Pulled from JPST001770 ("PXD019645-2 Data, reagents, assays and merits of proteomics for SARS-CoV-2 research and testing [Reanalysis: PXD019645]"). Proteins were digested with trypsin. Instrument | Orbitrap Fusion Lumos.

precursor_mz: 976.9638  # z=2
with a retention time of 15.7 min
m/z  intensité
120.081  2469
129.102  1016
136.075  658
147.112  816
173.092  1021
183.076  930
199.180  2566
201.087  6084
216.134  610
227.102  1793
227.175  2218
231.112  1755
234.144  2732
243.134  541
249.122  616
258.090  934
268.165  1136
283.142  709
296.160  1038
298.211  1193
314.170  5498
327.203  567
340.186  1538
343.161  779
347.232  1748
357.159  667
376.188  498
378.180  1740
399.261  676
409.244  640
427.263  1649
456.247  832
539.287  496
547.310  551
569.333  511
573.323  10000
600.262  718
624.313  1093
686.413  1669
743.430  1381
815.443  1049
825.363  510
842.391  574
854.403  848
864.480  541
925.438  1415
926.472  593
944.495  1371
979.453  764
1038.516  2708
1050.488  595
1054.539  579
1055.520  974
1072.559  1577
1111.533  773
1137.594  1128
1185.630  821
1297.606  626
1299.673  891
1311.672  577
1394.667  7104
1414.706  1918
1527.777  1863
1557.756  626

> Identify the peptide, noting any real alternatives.
  FTFYPC(cam)VLATEGFTSGR 0.99

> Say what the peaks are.
y6: 624.31
y8: 854.40
y9: 925.44
y10: 1038.52
y11: 1137.59
y12: 1297.61
y13: 1394.67
y14: 1557.76
b2: 249.12
b2-H2O: 231.11
b3-H2O: 378.18
internal-PC(cam)V: 357.16
imm F: 120.08
imm Y: 136.08
Another precursor seems to contribute: EAIILDNLQEELPEISK (2+, m/z 977.52): y1 147.11, b2 201.09, y2 234.14, b3 314.17, y3 347.23, y5 573.32, y6 686.41, y8 944.50, y9 1072.56, y10 1185.63, y11 1299.67, y12 1414.71